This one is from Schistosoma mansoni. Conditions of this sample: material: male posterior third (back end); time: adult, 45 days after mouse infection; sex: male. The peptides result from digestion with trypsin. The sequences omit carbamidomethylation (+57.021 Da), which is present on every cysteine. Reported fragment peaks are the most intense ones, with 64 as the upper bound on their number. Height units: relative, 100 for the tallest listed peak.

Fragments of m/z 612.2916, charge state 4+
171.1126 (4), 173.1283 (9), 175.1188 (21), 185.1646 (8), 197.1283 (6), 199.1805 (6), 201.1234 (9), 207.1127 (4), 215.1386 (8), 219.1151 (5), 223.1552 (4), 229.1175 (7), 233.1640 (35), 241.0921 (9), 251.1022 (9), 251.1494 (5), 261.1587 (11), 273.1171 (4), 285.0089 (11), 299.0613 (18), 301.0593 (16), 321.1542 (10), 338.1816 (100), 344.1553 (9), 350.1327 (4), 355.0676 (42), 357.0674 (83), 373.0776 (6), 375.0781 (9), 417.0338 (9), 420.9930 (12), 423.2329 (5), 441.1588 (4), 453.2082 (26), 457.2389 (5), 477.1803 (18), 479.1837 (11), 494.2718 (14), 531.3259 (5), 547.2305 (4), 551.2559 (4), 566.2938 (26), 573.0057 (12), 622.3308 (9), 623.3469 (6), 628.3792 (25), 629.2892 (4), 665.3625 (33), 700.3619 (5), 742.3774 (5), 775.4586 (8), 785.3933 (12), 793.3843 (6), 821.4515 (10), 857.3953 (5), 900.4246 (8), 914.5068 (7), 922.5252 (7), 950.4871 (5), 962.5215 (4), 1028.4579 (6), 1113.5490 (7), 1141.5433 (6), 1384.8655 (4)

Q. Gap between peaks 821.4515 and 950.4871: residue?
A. The gap equals 129.0356 and corresponds to glutamate (E), which has a residue mass of 129.0426.

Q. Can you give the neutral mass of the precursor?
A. That works out to 2445.137 Da: (m/z − 1.00728) × 4.

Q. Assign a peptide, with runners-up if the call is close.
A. LFNDYNHKDWYEGVVIDYR
Chance of being right: 99%

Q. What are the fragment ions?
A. 175.1188 (y1); 233.1640 (a2); 261.1587 (b2); 321.1542 (y2-NH3); 338.1816 (y2); 350.1327 (int(YEG)); 453.2082 (y3); 566.2938 (y4); 665.3625 (y5); 821.4515 (y7); 950.4871 (y8); 1113.5490 (y9)

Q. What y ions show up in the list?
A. y1, y2, y3, y4, y5, y7, y8 and y9.

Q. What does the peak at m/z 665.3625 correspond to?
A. mz=665.3625; ion=y5; description=the last 5 residues (VIDYR), charge 1+